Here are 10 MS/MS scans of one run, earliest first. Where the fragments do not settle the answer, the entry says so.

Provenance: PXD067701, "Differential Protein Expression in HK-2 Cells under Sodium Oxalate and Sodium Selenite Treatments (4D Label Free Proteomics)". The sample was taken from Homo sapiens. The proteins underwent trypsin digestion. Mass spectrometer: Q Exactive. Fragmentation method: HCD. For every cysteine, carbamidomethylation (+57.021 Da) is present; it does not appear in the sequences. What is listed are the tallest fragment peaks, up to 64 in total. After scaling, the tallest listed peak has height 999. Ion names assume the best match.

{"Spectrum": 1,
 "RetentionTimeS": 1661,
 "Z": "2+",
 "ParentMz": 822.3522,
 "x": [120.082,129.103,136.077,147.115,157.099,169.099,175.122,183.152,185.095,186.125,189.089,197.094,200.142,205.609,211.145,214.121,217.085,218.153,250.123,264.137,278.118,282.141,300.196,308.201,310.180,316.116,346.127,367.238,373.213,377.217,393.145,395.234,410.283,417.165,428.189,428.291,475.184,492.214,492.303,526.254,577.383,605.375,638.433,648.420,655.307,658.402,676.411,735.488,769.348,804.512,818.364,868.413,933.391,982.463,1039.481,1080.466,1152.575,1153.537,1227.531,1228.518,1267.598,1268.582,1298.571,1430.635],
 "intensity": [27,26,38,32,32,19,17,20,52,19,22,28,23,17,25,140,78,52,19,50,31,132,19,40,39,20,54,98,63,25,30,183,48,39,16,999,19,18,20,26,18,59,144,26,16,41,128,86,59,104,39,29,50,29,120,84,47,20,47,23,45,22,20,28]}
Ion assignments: 147.115 -> y1 +K, 373.213 -> y3 +PE, 818.364 -> y7, 933.391 -> y8 +D, 1080.466 -> y9 +F, 1227.531 -> y10 +F, 1298.571 -> y11 +A, 217.085 -> b2 +TD, 346.127 -> b3 +E, 417.165 -> b4 +A, 129.103 -> y1-H2O, 189.089 -> a2, 120.082 -> Imm-F
Candidate sequences: {"TDEAFFDSENDPEK": "90%"}
Mods: none
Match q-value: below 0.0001

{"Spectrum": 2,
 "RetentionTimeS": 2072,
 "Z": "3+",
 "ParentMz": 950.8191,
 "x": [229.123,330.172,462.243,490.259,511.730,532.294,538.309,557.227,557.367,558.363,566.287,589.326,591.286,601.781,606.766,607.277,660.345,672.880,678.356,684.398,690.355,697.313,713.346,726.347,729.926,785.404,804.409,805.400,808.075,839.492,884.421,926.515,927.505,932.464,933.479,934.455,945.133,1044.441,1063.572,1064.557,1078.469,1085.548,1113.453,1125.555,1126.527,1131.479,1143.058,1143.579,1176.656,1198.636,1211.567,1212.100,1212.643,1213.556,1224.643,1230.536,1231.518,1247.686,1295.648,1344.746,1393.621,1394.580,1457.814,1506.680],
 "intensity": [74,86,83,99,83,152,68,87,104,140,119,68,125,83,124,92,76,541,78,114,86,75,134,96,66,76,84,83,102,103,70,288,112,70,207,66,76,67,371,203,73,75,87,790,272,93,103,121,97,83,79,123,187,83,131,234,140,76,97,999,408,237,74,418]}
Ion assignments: 839.492 -> y7, 926.515 -> y8 +S, 1063.572 -> y9 +H, 532.294 -> y9++, 1176.656 -> y10 +L, 1247.686 -> y11 +A, 1344.746 -> y12 +P, 672.880 -> y12++, 1457.814 -> y13 +I, 1143.058 -> y20++, 229.123 -> b2 +VE, 330.172 -> b3 +T, 566.287 -> b5 +VH, 1044.441 -> b9, 1131.479 -> b10 +S, 1230.536 -> b11 +V, 1393.621 -> b12 +Y, 697.313 -> b12++, 1506.680 -> b13 +I, 1113.453 -> b10-H2O, 557.227 -> b10-H2O++, 606.766 -> b11-H2O++, 945.133 -> prec-NH3+++
Candidate sequences: {"VETVHCSACSVYIPALHSSVQQHLK": "90%"}
Mods: only the fixed ones
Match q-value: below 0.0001

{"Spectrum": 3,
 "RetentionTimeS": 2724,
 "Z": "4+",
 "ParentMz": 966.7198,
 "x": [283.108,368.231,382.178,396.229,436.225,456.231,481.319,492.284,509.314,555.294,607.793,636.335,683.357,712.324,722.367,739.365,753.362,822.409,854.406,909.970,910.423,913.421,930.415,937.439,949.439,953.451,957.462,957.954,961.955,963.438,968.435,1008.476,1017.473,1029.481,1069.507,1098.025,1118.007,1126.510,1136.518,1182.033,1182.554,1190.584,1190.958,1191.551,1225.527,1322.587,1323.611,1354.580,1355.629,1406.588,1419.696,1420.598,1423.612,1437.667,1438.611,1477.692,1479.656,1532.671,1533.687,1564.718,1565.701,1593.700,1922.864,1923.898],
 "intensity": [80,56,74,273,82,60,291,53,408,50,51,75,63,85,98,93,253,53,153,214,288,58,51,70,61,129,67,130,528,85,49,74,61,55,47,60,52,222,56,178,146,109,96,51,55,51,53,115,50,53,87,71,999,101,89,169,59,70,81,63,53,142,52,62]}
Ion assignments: 753.362 -> y6, 854.406 -> y7 +T, 953.451 -> y8 +V, 1323.611 -> y11 +QNQ, 1477.692 -> y13 +PG, 739.365 -> y13++, 1564.718 -> y14 +S, 913.421 -> y17++ +GGF, 1922.864 -> y18 +P, 961.955 -> y18++, 1069.507 -> y20++ +SQ, 1098.025 -> y21++ +G, 1126.510 -> y22++ +G, 1017.473 -> y19-NH3++, 1118.007 -> y22-NH3++, 1182.033 -> y23-NH3++, 1354.580 -> b14-NH3, 1923.898 -> b20-H2O
Candidate sequences: {"[Gln->pyro-Glu]-QVPVMQGTGM[Oxidation]QGASIQGGSQPGGFSPGQNQVTPQDHEK": "55%", "[Gln->pyro-Glu]-QVPVM[Oxidation]QGTGMQGASIQGGSQPGGFSPGQNQVTPQDHEK": "35%"}
Too few site-determining ions to place the modification firmly.

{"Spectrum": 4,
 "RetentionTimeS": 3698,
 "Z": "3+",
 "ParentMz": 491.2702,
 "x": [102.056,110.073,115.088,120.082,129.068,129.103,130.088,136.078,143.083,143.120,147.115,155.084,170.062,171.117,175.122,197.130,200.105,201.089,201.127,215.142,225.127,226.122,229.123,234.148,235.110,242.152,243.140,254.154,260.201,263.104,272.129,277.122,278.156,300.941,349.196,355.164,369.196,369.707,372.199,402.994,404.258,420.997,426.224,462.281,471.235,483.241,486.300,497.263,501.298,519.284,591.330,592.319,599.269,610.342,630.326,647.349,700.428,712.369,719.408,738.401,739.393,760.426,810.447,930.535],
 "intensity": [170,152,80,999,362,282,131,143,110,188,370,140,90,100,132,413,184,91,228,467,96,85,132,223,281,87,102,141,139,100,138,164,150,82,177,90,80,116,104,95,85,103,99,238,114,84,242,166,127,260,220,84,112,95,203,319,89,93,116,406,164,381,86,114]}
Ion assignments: 147.115 -> y1 +K, 234.148 -> y2 +S, 404.258 -> y4 +AV, 519.284 -> y5 +D, 647.349 -> y6 +Q, 760.426 -> y7 +L, 930.535 -> y9 +GI, 501.298 -> y10++ +A, 129.068 -> b2 +GA, 200.105 -> b3 +A, 712.369 -> b9, 129.103 -> y1-H2O, 130.088 -> y1-NH3, 630.326 -> y6-NH3, 372.199 -> y7-NH3++, 592.319 -> y12-H2O++, 242.152 -> int AGI, 272.129 -> int AAE, 102.056 -> Imm-E
Candidate sequences: {"GAAAEAAGILQDAVSK": "99%"}
Mods: none
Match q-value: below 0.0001

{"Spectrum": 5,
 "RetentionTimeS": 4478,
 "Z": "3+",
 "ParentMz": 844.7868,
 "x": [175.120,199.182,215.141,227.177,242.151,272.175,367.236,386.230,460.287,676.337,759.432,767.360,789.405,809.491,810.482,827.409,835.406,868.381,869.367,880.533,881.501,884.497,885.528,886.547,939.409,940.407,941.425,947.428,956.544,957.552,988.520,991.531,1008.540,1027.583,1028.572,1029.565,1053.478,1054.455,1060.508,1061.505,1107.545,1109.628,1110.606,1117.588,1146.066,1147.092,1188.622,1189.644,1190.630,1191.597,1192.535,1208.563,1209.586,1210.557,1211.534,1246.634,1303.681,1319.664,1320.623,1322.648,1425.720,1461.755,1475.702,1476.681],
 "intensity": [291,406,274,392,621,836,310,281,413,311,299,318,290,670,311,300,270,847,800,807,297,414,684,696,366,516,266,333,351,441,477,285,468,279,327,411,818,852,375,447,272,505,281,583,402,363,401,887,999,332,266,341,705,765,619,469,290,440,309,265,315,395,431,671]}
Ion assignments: 809.491 -> y7, 880.533 -> y8 +A, 1109.628 -> y10 +TQ, 1117.588 -> y20++, 1146.066 -> y21++ +G, 242.151 -> b2 +LQ, 767.360 -> b7, 1107.545 -> b10 +IQV
Candidate sequences: {"LQGEMAHIQVGQMTQAGLLEHLK": "90%"}
Mods: none
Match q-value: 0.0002

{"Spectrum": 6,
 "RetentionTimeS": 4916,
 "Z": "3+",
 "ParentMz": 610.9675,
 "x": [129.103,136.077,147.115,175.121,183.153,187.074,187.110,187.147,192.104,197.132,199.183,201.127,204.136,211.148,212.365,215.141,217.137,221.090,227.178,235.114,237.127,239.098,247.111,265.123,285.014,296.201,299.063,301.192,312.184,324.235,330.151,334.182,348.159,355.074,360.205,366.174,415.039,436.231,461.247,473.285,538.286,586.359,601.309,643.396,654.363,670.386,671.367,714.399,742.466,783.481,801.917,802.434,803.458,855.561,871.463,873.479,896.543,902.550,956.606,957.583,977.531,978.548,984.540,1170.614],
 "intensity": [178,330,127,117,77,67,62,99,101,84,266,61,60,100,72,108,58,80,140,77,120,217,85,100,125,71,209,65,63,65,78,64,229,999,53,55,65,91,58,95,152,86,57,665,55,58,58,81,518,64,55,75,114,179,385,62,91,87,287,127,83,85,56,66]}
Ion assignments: 147.115 -> y1 +K, 204.136 -> y2 +G, 187.074 -> b2 +GE, 129.103 -> y1-H2O, 187.110 -> y2-NH3, 136.077 -> Imm-Y
Candidate sequences: {"GEADAMSLDGGYLYIAGK": "60%"}

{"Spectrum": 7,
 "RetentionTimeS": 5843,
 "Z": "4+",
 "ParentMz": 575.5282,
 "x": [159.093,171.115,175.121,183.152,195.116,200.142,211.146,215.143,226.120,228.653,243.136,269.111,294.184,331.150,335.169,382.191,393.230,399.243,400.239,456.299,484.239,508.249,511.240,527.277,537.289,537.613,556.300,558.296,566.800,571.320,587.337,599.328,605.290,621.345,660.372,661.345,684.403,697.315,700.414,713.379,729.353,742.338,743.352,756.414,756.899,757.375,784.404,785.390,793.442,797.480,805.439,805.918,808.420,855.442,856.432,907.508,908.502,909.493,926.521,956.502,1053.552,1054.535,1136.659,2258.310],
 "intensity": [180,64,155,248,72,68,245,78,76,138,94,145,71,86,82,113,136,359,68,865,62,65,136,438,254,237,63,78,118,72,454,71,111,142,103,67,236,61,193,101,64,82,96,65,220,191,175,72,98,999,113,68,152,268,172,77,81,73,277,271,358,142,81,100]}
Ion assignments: 175.121 -> y1 +R, 243.136 -> b2 +LE, 556.300 -> b5 +IEA, 743.352 -> b12++, 742.338 -> y11-NH3++, 215.143 -> a2, 159.093 -> Imm-W
Candidate sequences: {"LEIEAENHYWLSM[Oxidation]PYMTR": "35%", "LEIEAENHYWLSMPYM[Oxidation]TR": "20%"}
Too few site-determining ions to place the modification firmly.
Probably mixed in: LKEAELLEPLMPAIR [z=3] - 587.337 -> y5, 700.414 -> y6, 797.480 -> b7, 926.521 -> b8, 1136.659 -> b10

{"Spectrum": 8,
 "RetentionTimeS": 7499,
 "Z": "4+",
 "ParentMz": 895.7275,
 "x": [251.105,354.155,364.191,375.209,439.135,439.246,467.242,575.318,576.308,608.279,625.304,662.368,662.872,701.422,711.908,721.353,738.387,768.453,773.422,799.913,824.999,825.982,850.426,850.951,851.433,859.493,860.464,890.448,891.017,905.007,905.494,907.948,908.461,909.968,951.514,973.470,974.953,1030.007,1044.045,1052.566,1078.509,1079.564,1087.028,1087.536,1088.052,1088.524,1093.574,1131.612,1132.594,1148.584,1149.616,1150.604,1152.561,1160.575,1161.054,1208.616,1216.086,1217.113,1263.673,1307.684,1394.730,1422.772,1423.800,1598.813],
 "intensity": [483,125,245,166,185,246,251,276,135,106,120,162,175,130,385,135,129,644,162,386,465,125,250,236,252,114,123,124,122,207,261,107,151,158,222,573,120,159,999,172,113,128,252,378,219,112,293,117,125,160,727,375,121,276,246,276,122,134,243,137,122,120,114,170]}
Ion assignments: 701.422 -> y6, 951.514 -> y8 +SY, 1052.566 -> y9 +T, 1149.616 -> y10 +P, 575.318 -> y10++, 1263.673 -> y11 +N, 662.368 -> b11++, 1422.772 -> b12 +V, 711.908 -> b12++, 768.453 -> b13++ +L, 905.007 -> b15++ +IC, 1044.045 -> b17++ +YD, 1093.574 -> b18++ +V, 1131.612 -> y10-H2O, 1132.594 -> y10-NH3, 738.387 -> y13-H2O++, 1598.813 -> y27-NH3++, 1150.604 -> b19-NH3++, 364.191 -> int LSY, 662.872 -> b11++ isotope
Candidate sequences: {"LRPLSYQNTHLVLICYDVMNPTSYDNVLIK": "90%"}
Mods: only the fixed ones
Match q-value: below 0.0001

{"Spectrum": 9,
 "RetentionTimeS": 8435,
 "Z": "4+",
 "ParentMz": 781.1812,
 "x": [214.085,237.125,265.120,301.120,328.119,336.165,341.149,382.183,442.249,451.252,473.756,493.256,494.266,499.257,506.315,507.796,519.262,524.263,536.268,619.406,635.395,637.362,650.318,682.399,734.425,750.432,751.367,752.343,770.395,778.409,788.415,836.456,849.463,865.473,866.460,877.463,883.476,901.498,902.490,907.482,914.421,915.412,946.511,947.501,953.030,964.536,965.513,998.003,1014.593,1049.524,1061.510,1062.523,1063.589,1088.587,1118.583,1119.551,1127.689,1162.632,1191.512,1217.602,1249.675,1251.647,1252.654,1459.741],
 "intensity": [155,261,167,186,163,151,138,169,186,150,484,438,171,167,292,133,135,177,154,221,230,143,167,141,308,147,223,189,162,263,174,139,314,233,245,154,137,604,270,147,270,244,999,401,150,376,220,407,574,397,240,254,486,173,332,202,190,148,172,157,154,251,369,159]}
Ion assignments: 506.315 -> y4, 619.406 -> y5 +L, 734.425 -> y6 +D, 849.463 -> y7 +D, 946.511 -> y8 +P, 473.756 -> y8++, 1061.510 -> y9 +D, 1217.602 -> y11 +VG, 1459.741 -> y13 +LE, 998.003 -> y18++, 493.256 -> b5, 788.415 -> b8 +PPT, 901.498 -> b9 +L, 451.252 -> b9++, 1014.593 -> b10 +L, 507.796 -> b10++, 953.030 -> b18++, 1088.587 -> b21++ +VGD, 770.395 -> b8-H2O, 883.476 -> b9-H2O, 442.249 -> b9-H2O++, 328.119 -> int DPD, 536.268 -> int PVAHM, 1062.523 -> y9 isotope
Candidate sequences: {"AVHANPPTLLLPVAHMLEVGDPDDLAFLR": "90%"}
Mods: none
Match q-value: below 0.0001

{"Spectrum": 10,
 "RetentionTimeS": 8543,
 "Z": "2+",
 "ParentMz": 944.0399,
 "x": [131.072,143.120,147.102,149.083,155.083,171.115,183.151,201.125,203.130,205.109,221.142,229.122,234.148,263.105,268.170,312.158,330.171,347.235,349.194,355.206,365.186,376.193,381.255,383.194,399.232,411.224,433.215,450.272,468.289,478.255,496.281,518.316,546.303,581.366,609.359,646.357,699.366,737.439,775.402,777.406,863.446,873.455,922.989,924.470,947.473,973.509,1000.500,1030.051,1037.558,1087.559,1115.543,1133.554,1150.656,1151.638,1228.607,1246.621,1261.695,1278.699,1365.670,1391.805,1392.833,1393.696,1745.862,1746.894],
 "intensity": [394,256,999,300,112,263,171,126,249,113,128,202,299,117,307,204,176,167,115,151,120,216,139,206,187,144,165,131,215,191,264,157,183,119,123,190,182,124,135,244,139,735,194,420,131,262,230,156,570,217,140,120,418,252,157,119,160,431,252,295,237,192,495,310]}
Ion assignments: 234.148 -> y2 +SK, 347.235 -> y3 +I, 646.357 -> y6 +NNA, 777.406 -> y7 +M, 924.470 -> y8 +F, 1037.558 -> y9 +L, 1150.656 -> y10 +I, 1278.699 -> y11 +Q, 1391.805 -> y12 +L, 229.122 -> b2 +LD, 383.194 -> b4 +GP, 496.281 -> b5 +I, 609.359 -> b6 +L, 737.439 -> b7 +Q, 1261.695 -> y11-NH3, 365.186 -> b4-H2O, 201.125 -> a2, 468.289 -> a5, 268.170 -> int GPI, 381.255 -> int GPIL
Candidate sequences: {"LDGPILQILFMNNAISK": "99%"}
Mods: none
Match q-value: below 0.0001